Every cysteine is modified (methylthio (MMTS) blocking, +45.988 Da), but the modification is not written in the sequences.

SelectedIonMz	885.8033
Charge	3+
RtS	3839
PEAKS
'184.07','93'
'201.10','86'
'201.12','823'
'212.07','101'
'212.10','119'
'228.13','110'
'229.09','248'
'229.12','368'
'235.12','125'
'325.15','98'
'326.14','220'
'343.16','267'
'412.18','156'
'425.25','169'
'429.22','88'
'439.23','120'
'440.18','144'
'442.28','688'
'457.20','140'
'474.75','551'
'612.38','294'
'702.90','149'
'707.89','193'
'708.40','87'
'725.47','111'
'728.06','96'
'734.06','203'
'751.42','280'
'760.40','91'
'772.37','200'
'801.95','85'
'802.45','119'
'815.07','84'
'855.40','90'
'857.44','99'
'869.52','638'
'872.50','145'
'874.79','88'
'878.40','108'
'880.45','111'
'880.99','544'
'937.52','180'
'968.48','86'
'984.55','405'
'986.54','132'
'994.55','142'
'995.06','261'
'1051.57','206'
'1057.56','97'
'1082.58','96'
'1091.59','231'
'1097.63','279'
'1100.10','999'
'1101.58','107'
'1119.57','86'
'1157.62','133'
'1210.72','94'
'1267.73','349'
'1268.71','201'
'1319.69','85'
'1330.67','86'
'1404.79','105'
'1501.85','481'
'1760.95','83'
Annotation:
  442.28 y4
  612.38 y6 +GI
  725.47 y7 +I
  869.52 y9 +GS
  984.55 y10 +D
  1097.63 y11 +I
  1210.72 y12 +L
  1267.73 y13 +G
  1404.79 y14 +H
  702.90 y14^2
  1501.85 y15 +P
  751.42 y15^2
  801.95 y16^2 +T
  1760.95 y18 +GT
  880.99 y18^2
  937.52 y19^2 +L
  994.55 y20^2 +N
  1051.57 y21^2 +N
  1100.10 y22^2 +P
  229.12 b2 +DL
  343.16 b3 +N
  457.20 b4 +N
  425.25 y4-NH3
  1091.59 y22-NH3^2
  325.15 b3-H2O
  440.18 b4-NH3
  878.40 b8-NH3
  201.12 a2
  201.10 internal NN-CO
  212.10 internal NP
  228.13 internal LN
  229.09 internal NN
  235.12 internal PH
  326.14 internal NNP
  439.23 internal LNNP
  802.45 y16^2 M+1
  995.06 y20^2 M+1
Proposed peptide: DLNNPNNLGTTPHGLIDGSIGIPGLR [confident]
Formula: C114H187N35O38 | Intensity explained: 73% | Bonds covered: 18 of 25 | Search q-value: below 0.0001 | Protein: Uncharacterized protein LOC103520996 (LOC103520996, A0A3Q0JLF4) | Position in protein: 18-43 | Organism: Diaphorina citri | Measured neutral mass: 2654.388 Da | Residues the ladder does not order: D1-L2, G9-T10, G18-S19, G21-I22, P23-R26

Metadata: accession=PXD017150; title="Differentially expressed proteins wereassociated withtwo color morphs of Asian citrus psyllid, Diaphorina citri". Species of origin: Diaphorina citri. Digestion protease: trypsin. Instrument for these spectra: Q Exactive.